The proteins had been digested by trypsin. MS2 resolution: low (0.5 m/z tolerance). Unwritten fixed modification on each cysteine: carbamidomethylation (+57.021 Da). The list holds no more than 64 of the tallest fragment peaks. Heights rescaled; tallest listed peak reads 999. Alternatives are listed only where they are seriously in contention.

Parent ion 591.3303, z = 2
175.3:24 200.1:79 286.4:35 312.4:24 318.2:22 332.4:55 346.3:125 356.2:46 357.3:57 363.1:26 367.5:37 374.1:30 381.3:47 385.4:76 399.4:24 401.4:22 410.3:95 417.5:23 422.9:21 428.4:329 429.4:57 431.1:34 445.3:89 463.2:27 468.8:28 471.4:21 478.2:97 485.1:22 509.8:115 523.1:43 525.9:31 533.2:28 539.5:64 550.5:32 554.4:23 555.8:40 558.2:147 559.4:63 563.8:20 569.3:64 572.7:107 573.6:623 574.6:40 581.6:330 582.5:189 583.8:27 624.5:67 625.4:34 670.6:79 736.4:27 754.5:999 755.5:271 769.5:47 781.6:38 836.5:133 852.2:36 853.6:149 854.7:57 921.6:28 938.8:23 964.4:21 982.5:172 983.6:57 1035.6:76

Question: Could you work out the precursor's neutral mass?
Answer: 1180.646 Da; that is (m/z − 1.00728) times 2.

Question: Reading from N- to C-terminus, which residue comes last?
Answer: The residue is lysine (K).

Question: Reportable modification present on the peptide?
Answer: No reportable modification.

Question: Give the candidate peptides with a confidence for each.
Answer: AKEVPVPDAQK (0.99)

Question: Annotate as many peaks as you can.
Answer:
200.1,b2
346.3,y3
410.3,b4-H2O
428.4,b4
429.4,b4 isotope
558.2,y5
624.5,b6
625.4,b6 isotope
736.4,y7-H2O
754.5,y7
755.5,y7 isotope
836.5,b8
853.6,y8
854.7,y8 isotope
982.5,y9
983.6,y9 isotope
1035.6,b10